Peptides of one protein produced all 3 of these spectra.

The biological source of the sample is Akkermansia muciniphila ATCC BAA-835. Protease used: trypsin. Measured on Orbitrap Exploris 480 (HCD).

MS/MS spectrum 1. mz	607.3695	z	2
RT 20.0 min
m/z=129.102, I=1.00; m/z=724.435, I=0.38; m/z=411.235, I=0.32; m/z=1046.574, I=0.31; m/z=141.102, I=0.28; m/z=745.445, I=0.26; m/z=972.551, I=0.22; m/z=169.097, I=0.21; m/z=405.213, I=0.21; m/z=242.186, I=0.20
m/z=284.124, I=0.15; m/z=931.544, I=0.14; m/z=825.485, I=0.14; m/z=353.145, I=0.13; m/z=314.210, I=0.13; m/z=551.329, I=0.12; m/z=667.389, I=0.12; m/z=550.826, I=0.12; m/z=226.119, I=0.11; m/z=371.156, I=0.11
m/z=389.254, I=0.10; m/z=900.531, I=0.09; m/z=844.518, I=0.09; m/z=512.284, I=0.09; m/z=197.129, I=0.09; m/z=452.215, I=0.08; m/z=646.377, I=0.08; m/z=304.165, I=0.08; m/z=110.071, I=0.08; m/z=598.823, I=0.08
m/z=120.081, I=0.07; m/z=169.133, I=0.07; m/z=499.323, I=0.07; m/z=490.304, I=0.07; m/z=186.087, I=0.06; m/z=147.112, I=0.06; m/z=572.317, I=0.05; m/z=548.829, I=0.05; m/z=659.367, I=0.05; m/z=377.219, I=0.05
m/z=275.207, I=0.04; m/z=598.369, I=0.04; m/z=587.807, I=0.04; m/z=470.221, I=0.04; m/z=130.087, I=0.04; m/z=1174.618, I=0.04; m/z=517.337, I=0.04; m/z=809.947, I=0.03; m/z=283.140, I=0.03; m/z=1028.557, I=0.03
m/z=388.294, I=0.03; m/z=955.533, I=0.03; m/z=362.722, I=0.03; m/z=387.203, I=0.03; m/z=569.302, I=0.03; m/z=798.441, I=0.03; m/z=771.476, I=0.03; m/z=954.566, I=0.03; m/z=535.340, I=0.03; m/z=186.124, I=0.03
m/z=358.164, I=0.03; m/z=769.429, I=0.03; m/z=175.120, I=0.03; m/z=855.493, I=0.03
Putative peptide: IKFTPQGKPVV
Probability correct: 0.99
Other possibilities: none
Assigned peaks: 120.081 imm. F, 242.186 b2, 283.140 PQG internal, 314.210 y3, 362.722 y7^2+, 377.219 KFT internal, 389.254 b3, 411.235 PQGK internal, 490.304 b4, 499.323 y5, 548.829 b10^2+, 550.826 y10^2+, 551.329 y10^2+ 13C, 598.369 prec-H2O^2+, 724.435 y7, 825.485 y8, 900.531 b8, 955.533 y9-NH3, 972.551 y9

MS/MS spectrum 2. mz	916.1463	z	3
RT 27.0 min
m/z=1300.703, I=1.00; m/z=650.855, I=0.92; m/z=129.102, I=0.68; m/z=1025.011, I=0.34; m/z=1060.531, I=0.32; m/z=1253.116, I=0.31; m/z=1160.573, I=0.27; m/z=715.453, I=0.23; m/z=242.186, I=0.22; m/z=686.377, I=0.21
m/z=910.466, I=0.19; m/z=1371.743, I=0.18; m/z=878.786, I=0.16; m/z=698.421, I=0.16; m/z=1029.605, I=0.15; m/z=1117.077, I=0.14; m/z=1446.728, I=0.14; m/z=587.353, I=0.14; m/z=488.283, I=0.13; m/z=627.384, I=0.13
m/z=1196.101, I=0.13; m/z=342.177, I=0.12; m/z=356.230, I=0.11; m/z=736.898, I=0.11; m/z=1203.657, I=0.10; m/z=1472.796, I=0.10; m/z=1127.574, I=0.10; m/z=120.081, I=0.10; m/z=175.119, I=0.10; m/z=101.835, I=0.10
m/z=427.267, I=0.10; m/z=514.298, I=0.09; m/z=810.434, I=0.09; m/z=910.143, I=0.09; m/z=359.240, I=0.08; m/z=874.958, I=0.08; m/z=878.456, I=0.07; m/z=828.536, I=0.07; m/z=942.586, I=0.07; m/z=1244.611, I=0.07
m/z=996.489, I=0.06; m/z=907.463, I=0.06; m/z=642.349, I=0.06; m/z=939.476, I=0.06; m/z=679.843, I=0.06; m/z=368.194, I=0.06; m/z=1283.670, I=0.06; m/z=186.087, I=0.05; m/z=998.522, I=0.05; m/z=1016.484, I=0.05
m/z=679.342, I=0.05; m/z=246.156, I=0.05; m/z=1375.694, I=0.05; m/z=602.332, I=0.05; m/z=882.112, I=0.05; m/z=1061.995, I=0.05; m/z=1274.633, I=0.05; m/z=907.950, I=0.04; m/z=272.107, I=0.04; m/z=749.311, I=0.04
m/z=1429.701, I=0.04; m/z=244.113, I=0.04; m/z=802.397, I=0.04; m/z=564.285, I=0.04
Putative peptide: LKNASLAGNEEFTAPC[Propionamide]SNIKVEIAR
Probability correct: 0.90
Other possibilities: none
Assigned peaks: 120.081 imm. F, 175.119 y1, 186.087 NA internal, 242.186 b2, 244.113 PC[Propionamide]-CO internal, 246.156 y2, 272.107 PC[Propionamide] internal, 356.230 b3, 359.240 y3, 427.267 b4, 488.283 y4, 514.298 b5, 564.285 b11^2+, 587.353 y5, 602.332 y10^2+, 627.384 b6, 642.349 y11-NH3^2+, 650.855 y11^2+, 679.342 b13-H2O^2+, 679.843 b13-NH3^2+, 686.377 y12^2+, 698.421 b7, 715.453 y6, 736.898 y13^2+, 810.434 y14^2+, 828.536 y7, 874.958 y15^2+, 878.456 y24^3+, 878.786 y24^3+ 13C, 910.143 prec-H2O^3+, 910.466 prec-NH3^3+, 939.476 y16^2+, 942.586 y8, 996.489 y17^2+, 998.522 b10, 1016.484 b19^2+, 1025.011 y18^2+, 1029.605 y9, 1060.531 y19^2+, 1117.077 y20^2+, 1127.574 b11, 1160.573 y21^2+, 1196.101 y22^2+, 1203.657 y10, 1244.611 y23-NH3^2+, 1253.116 y23^2+, 1274.633 b12, 1283.670 y11-NH3, 1300.703 y11, 1371.743 y12, 1375.694 b13, 1429.701 b14-NH3, 1446.728 b14, 1472.796 y13

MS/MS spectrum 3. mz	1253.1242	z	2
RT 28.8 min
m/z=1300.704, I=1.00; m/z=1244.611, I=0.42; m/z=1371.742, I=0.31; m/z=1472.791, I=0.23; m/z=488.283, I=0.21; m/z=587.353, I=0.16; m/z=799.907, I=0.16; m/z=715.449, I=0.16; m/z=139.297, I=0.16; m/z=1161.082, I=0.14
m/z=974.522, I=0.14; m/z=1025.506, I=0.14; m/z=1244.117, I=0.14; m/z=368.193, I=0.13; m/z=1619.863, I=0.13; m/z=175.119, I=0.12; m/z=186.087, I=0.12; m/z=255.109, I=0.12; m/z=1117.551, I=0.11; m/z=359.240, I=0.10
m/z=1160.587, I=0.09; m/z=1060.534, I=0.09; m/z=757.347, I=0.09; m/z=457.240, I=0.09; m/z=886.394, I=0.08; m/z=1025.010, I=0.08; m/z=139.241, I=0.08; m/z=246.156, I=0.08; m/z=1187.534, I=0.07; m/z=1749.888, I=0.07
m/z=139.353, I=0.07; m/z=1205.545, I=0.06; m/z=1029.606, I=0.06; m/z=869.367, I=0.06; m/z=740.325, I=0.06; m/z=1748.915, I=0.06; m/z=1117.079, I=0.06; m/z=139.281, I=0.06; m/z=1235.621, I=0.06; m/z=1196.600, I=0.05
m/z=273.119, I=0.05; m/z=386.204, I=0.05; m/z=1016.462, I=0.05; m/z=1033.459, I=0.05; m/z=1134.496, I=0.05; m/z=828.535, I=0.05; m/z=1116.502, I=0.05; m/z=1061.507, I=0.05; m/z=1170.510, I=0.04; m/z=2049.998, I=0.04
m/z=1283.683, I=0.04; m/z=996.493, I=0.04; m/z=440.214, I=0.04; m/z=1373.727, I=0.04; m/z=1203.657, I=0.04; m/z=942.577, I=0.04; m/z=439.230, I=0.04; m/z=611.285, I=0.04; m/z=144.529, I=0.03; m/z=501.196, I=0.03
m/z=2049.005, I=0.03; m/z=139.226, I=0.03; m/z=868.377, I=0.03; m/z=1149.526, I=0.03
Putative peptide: NASLAGNEEFTAPC[Propionamide]SNIKVEIAR
Probability correct: 0.90
Other possibilities: none
Assigned peaks: 175.119 y1, 186.087 b2, 246.156 y2, 255.109 b3-H2O, 273.119 b3, 359.240 y3, 368.193 b4-H2O, 386.204 b4, 439.230 b5-H2O, 440.214 b5-NH3, 457.240 b5, 488.283 y4, 587.353 y5, 611.285 b7-NH3, 715.449 y6, 740.325 b8-NH3, 757.347 b8, 828.535 y7, 868.377 b9-H2O, 869.367 b9-NH3, 886.394 b9, 942.577 y8, 996.493 y17^2+, 1025.010 y18^2+, 1025.506 y18^2+ 13C, 1029.606 y9, 1033.459 b10, 1060.534 y19^2+, 1116.502 b11-H2O, 1117.079 y20^2+, 1134.496 b11, 1160.587 y21^2+, 1161.082 y21^2+ 13C, 1187.534 b12-H2O, 1203.657 y10, 1205.545 b12, 1244.117 prec-H2O^2+, 1244.611 prec-NH3^2+, 1283.683 y11-NH3, 1300.704 y11, 1371.742 y12, 1472.791 y13, 1619.863 y14, 1748.915 y15, 2049.005 y18, 2049.998 y18 13C

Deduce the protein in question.
Small ribosomal subunit protein uS8 (rpsH, B2UQM4).

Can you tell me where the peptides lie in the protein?
LKNASLAGNEEFTAPCSNIKVEIAR (15-39), NASLAGNEEFTAPCSNIKVEIAR (17-39), IKFTPQGKPVV (65-75).

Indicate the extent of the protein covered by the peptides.
27% of the protein: 36 of 133 residues.